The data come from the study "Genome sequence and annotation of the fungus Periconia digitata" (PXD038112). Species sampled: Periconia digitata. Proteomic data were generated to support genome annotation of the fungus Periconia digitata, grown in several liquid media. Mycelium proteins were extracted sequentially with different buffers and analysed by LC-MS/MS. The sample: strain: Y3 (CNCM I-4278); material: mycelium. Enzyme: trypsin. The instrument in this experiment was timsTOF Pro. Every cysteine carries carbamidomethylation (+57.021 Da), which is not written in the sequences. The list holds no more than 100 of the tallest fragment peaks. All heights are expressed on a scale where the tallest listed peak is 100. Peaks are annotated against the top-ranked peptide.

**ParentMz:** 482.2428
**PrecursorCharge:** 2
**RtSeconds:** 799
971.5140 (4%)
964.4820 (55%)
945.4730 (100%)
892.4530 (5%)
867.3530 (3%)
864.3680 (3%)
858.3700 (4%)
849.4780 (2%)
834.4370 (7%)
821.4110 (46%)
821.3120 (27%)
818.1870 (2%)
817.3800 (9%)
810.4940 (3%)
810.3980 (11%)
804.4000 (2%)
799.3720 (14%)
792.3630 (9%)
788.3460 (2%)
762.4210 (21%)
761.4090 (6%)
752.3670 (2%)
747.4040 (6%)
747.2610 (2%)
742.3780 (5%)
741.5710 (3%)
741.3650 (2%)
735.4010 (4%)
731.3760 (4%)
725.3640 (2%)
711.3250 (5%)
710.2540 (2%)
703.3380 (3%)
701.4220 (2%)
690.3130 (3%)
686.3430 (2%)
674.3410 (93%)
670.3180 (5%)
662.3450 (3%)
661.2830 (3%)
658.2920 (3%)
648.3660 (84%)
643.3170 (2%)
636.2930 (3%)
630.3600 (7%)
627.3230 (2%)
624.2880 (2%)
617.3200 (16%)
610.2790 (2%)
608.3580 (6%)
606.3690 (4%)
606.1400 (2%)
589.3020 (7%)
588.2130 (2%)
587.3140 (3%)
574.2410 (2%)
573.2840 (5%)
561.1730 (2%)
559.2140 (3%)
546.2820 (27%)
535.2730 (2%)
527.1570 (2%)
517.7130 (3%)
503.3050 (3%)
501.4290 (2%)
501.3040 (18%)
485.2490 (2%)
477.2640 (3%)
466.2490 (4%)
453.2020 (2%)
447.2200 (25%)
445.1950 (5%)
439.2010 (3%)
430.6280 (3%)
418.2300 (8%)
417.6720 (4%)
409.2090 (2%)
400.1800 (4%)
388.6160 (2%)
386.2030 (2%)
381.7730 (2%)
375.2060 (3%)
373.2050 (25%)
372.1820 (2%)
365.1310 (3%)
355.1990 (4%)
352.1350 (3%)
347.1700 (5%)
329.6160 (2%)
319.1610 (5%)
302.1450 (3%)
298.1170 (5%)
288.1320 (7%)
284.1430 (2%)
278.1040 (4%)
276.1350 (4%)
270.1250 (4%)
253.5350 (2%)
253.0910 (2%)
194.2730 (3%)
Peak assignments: 319.1610 = y_3, 447.2200 = y_5, 546.2820 = y_6, 617.3200 = y_7, 674.3410 = y_8, 821.4110 = y_9, 892.4530 = y_10, 347.1700 = b_4, 817.3800 = b_10, 372.1820 = y_4-H2O, 804.4000 = y_9-NH3, 627.3230 = b_8-H2O, 799.3720 = b_10-H2O, 276.1350 = int AFG
ID: AAFGAVGADGK
Posterior probability: 99%
PTMs: none
Theoretical neutral mass: 962.4821 Da
Precursor error: -11.5 ppm
Bond coverage: 8 of 10
Protein: Ribosomal protein L19 (PDIGIT_LOCUS2740, A0A9W4U8Q0)
Location: 273-283
Protein's organism: Periconia digitata
Order taken from the database: G7-A8, D9-G10